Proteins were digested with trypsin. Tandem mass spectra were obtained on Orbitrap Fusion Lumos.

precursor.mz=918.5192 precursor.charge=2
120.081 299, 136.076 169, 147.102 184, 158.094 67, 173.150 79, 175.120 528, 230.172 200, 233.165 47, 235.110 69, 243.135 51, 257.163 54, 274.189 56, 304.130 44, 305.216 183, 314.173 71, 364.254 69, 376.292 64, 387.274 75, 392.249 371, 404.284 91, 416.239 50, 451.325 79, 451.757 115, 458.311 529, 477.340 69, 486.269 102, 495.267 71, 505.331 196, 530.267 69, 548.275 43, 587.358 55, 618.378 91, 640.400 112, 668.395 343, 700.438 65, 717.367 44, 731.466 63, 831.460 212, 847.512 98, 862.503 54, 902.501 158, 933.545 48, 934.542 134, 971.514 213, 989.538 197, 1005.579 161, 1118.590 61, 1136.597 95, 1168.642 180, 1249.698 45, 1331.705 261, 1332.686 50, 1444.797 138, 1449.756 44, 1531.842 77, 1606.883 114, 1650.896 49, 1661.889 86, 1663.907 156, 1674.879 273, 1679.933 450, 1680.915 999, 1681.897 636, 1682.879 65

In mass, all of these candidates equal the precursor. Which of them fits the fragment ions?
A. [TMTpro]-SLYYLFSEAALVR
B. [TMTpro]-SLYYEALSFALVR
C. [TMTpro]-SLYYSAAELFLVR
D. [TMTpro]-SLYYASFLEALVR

Result: D, [TMTpro]-SLYYASFLEALVR.

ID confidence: 0.99
Fragment annotation:
imm F: 120.081
imm Y: 136.076
y1-NH3: 158.094
y1: 175.120
internal YA: 235.110
internal LE: 243.135
y2-NH3: 257.163
y2: 274.189
whole tag: 305.216
internal LEA: 314.173
a1: 364.254
y3: 387.274
b1: 392.249
y4: 458.311
a2: 477.340
b2: 505.331
y5: 587.358
a3: 640.400
b3: 668.395
y6: 700.438
b4: 831.460
y7: 847.512
b5: 902.501
y8: 934.542
b6-H2O: 971.514
b6: 989.538
y9: 1005.579
b7-H2O: 1118.590
b7: 1136.597
y10: 1168.642
b8: 1249.698
y11: 1331.705
y12: 1444.797
b10: 1449.756